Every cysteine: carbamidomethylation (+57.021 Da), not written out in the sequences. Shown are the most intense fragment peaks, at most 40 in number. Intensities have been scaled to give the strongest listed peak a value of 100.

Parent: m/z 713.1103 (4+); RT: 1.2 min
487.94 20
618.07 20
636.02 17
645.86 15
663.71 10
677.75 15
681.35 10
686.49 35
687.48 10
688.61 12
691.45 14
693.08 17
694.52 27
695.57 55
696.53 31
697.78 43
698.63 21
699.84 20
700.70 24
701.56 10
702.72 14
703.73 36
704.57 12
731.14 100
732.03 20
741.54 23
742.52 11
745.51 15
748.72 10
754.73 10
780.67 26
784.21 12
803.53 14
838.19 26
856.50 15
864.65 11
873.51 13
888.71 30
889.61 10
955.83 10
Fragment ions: [(618.07, "y11²⁺"), (731.14, "y13²⁺ +PE"), (780.67, "y14²⁺ +V"), (838.19, "y15²⁺ +D"), (888.71, "y16²⁺ +T"), (703.73, "y18³⁺ +WM(ox)"), (645.86, "b11²⁺"), (695.57, "b12²⁺ +V"), (686.49, "b12-H2O²⁺"), (741.54, "b7 or y19³⁺")]
Rank 1: LKAEEGIWM(ox)TDVPEPEVGHNDLLIK
Confidence in the match: fairly high
Mods: oxidation on M9
Calculated monoisotopic mass: 2848.4317 Da
Backbone bonds with an ion: 6 of 24
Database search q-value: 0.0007
Precursor neutral mass: 2848.412 Da

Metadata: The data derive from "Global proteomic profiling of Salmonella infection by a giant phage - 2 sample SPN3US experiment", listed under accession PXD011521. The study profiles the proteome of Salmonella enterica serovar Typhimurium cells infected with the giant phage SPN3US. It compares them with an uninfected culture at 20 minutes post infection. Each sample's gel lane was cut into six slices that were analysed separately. Enzymatic digestion was performed using trypsin. Mass spectrometer used: LTQ Orbitrap Velos. Fragment tolerance: 0.5 m/z.